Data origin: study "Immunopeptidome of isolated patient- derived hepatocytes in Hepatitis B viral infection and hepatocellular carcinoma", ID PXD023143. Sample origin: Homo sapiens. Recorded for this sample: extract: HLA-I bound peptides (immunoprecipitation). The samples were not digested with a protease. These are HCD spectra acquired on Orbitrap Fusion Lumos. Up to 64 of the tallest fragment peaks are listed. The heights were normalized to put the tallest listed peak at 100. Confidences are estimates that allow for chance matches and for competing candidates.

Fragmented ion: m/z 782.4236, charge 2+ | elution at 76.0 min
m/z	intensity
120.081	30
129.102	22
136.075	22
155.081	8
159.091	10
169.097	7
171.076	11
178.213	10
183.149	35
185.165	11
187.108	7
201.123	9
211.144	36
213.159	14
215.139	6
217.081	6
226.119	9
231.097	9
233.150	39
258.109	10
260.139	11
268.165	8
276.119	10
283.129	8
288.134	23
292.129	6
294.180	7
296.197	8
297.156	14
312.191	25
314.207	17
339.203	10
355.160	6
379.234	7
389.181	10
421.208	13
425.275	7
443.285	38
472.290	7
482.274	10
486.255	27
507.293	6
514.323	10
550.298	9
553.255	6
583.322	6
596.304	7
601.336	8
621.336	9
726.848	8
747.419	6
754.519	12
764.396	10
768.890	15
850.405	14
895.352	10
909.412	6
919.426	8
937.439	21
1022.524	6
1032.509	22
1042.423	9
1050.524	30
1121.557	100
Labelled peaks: 185.165 is a2, 213.159 is b2, 215.139 is y2-H2O, 233.150 is y2, 294.180 is PIT-H2O internal, 312.191 is PIT internal, 425.275 is y4-H2O, 443.285 is y4, 514.323 is y5, 550.298 is b5, 621.336 is b6, 850.405 is b8, 919.426 is b9-H2O, 937.439 is b9, 1022.524 is a10, 1032.509 is b10-H2O, 1050.524 is b10, 1121.557 is b11
Peptide candidates:
1. VIAEHANDSLAPITL: almost certain, 99%
Cleavages seen: 8 of 14
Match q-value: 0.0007
Source protein: Electron transfer flavoprotein subunit alpha, mitochondrial (ETFA, P13804)
Location: 24-38
Species: Homo sapiens
Measured neutral mass: 1562.833 Da
Residues the ladder does not order: V1-I2, A3-H5, N7-D8, P12-I13, T14-L15